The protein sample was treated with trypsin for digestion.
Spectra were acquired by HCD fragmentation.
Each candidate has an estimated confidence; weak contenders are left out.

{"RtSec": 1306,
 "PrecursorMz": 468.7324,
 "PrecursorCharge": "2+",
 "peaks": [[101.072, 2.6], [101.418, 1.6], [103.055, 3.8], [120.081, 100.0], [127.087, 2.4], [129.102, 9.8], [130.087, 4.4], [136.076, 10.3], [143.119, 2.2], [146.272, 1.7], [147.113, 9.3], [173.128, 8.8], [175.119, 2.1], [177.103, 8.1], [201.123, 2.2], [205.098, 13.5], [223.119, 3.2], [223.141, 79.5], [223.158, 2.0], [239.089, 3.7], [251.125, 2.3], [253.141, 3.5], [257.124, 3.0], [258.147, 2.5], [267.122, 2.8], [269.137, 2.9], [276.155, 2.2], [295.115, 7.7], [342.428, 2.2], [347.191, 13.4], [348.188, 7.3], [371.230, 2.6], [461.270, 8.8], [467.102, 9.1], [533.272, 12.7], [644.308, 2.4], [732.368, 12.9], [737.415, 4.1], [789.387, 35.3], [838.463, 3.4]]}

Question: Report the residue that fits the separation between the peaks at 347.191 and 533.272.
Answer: Delta = 186.081; match: tryptophan (W) (residue mass 186.079).

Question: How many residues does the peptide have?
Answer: A total of 8 residues.

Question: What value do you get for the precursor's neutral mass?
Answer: 935.450 Da, found by subtracting 1.00728 from the m/z and multiplying the difference by 2.

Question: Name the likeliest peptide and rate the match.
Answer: FGAQWAEK, probability 0.99

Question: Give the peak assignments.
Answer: 120.081 imm. F, 789.387 y7, 205.098 b2, 347.191 y3, 732.368 y6, 533.272 y4, 129.102 y1-H2O, 147.113 y1, 177.103 a2, 130.087 y1-NH3, 257.124 internal GAQ, 101.072 imm. Q, 258.147 y2-H2O, 644.308 y5-NH3, 276.155 y2